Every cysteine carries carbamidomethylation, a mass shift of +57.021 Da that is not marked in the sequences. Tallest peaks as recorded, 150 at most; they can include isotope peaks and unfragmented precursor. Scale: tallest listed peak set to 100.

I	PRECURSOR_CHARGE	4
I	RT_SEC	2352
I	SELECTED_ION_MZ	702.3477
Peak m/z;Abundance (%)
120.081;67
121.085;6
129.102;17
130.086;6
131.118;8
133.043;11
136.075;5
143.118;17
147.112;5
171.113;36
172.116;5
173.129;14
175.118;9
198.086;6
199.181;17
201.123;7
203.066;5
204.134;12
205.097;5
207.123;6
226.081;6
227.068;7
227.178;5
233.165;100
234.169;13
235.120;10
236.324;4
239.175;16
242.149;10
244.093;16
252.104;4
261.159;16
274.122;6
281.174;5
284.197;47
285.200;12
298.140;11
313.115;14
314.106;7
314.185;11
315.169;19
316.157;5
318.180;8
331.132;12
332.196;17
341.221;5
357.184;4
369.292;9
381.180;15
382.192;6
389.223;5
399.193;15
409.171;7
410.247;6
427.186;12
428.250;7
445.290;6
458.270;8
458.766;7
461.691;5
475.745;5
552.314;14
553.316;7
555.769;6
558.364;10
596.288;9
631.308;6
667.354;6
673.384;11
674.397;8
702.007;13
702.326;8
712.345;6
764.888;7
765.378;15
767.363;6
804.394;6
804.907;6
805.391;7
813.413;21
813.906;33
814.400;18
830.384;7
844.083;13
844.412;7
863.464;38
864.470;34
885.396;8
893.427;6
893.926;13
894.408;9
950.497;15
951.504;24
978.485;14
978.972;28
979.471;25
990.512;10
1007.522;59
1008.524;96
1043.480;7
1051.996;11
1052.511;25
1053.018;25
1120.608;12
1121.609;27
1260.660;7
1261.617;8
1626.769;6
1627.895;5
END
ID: FIQDSIFGLCPHMTEDNKDLIQGK
Confidence in the match: 99%
Mass error: +5.4 ppm | Matched intensity: 30% | Bonds covered: 15 of 23 | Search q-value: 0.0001 | Source protein: Protein disulfide-isomerase A3 (Pdia3, P27773) | Organism: Mus musculus | Neutral mass: 2805.362 Da | Order not fixed by the main ion series: F1-I2, D4-I6, G8-L9, H12-M13, T14-D16, N17-K18
Fragment assignments:
ion	m/z
Imm-F	120.081
Imm-F isotope	121.085
y1-H2O	129.102
y1-NH3	130.086
Imm-C(cam)	133.043
y1	147.112
y2	204.134
a2	233.165
a2 isotope	234.169
b2	261.159
y3-H2O	314.185
y3-NH3	315.169
y3	332.196
b3	389.223
y4-NH3	428.250
y4	445.290
y8++	458.270
y5	558.364
y6	673.384
y13++	764.888
y14-H2O++	804.394
y14-NH3++	804.907
y14++	813.413
y15++	893.427
y15++ isotope	893.926
y17++	978.485
y18-NH3++	1043.480
y18++	1051.996
y11	1260.660
b11-NH3	1261.617

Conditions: organism=Mus musculus. Sample details: strain: RAW 264.7; material: histones from macrophage cell nuclei; extract: acid extraction, chemical acetylation with 13C4,D6-acetic anhydride, tryptic digest; method: nano-LC-MS/MS, Orbitrap, DDA with inclusion list. Proteolysis: trypsin. Fragmentation | HCD.